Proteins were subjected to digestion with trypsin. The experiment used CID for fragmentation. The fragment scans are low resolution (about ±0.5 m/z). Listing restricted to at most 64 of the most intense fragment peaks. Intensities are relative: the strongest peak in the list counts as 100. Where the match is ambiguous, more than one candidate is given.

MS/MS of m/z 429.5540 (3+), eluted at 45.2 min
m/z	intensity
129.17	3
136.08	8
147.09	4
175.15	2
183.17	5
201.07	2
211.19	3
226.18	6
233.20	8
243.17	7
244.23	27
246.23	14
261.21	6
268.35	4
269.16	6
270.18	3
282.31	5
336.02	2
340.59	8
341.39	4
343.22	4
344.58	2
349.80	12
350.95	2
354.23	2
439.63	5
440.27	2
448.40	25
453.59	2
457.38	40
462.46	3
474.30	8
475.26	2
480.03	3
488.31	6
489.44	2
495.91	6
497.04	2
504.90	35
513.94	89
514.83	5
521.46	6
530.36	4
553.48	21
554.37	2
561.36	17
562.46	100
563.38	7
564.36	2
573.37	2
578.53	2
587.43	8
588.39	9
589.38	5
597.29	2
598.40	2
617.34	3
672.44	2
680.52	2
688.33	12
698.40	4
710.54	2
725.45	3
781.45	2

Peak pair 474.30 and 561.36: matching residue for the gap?
The residue mass of serine (S) is 87.03, which matches the gap of 87.06.

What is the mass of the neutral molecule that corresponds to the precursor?
1285.640 Da. Working: subtract the proton mass 1.00728 from the m/z, then multiply by 3.

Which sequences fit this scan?
YPLSQHSVEAR
ID confidence: 99%

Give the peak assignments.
[(175.15, "y_1"), (233.20, "a_2"), (243.17, "b_2-H2O"), (246.23, "y_2"), (261.21, "b_2"), (349.80, "y_6++"), (474.30, "y_4"), (475.26, "y_4 isotope"), (504.90, "y_9-H2O++"), (513.94, "y_9++"), (553.48, "y_10-H2O++"), (561.36, "y_5"), (562.46, "y_10++"), (698.40, "y_6")]

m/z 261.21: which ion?
For m/z 261.21, the assignment is b_2: the first 2 residues (YP), charge 1+.

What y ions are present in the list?
y1, y2, y4, y5, y6, y9 and y10.

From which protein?
Outer membrane lipoprotein BamD-like domain-containing protein (B9G79_08635, A0A1Z3N855, Bdellovibrio bacteriovorus), residues 133 to 143.

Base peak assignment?
m/z 562.46 is y_10++: the last 10 residues (PLSQHSVEAR), charge 2+.